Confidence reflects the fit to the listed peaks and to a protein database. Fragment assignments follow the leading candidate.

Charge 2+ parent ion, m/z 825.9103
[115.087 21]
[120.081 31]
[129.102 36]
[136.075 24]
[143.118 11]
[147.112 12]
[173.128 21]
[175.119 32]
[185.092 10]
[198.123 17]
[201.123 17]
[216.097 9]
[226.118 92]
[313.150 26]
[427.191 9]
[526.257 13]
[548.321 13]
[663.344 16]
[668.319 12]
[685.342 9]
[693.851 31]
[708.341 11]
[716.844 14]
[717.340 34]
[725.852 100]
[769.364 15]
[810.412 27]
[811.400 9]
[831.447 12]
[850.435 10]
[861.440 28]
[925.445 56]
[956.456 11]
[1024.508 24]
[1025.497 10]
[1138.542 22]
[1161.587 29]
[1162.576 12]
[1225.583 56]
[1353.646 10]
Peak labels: y1 = 175.119 | y4 = 548.321 | y5 = 663.344 | y6 = 810.412 | y7 = 925.445 | y8 = 1024.508 | y9 = 1138.542 | y10 = 1225.583 | y11 = 1353.646 | y12²⁺ = 725.852 | y13²⁺ = 769.364 | b2 = 201.123 | y7-CH4SO = 861.440 | y10-CH4SO = 1161.587 | y11-H2O²⁺ = 668.319 | y12-CH4SO²⁺ = 693.851 | y12-H2O²⁺ = 716.844 | y12-NH3²⁺ = 717.340 | a2 = 173.128 | internal-SP = 185.092 | internal-PQ-CO = 198.123 | internal-QS = 216.097 | internal-PQ = 226.118 | internal-SPQ = 313.150 | internal-PQSN = 427.191 | internal-PQSNV = 526.257 | F immonium = 120.081
Best hit: ISPQSNVDFDLM[+15.9949]LR
Match probability: 0.99
Mods: oxidation on M12; Elemental formula: C71H115N19O24S; Mass error: -1.4 ppm; Explained intensity: 80%; Backbone bonds with an ion: 11 of 13; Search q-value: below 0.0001; Protein's organism: Homo sapiens; Neutral mass: 1649.806 Da; Order not shown by the fragments: L11-L13

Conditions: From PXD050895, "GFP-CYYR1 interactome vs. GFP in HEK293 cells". Organism(s): Homo sapiens. GFP-Trap pull-down from transfected HEK293 lysates, on-bead trypsin/LysC digestion, C18 StageTip desalting; nanoLC (50 cm C18, 91 min gradient) on Q Exactive HF-X, data-dependent top-20 HCD, label-free quantification. Experimental condition: strain: HEK293; material: cell lysate; extract: GFP-Trap affinity pull-down. The proteins underwent trypsin digestion. The fragmentation method was HCD, and the measurements were made on Q Exactive HF-X.